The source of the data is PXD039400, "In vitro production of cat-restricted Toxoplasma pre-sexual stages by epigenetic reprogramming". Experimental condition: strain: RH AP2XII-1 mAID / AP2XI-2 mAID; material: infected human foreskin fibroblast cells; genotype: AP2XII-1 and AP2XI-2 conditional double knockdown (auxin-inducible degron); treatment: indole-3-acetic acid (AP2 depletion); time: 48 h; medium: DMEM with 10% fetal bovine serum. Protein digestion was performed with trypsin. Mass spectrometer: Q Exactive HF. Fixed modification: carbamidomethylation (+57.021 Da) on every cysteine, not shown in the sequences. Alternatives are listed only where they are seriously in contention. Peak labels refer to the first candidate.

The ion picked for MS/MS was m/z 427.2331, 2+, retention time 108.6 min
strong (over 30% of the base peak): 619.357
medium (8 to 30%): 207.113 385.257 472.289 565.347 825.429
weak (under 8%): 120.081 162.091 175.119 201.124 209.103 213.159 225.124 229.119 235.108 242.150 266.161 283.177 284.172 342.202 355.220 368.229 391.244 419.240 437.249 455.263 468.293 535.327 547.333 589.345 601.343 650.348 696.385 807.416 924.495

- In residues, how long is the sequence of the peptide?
  Length: 7 residues.

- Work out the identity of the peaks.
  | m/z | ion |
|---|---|
| 175.119 | y1 |
| 385.257 | y3 |
| 472.289 | y4 |
| 619.357 | y5 |
| 235.108 | b2 |
| 368.229 | y3-NH3 |
| 455.263 | y4-NH3 |
| 601.343 | y5-H2O |
| 207.113 | a2 |
| 120.081 | imm. F |

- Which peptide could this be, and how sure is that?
  SFFSPLR
Confidence in the match: 0.95
Probable second peptide in the scan: LQIVEMPLAHK (3+), giving b2 242.150, y2 284.172, y4 468.293, y5 565.347, y6 696.385, y7 825.429, y8 924.495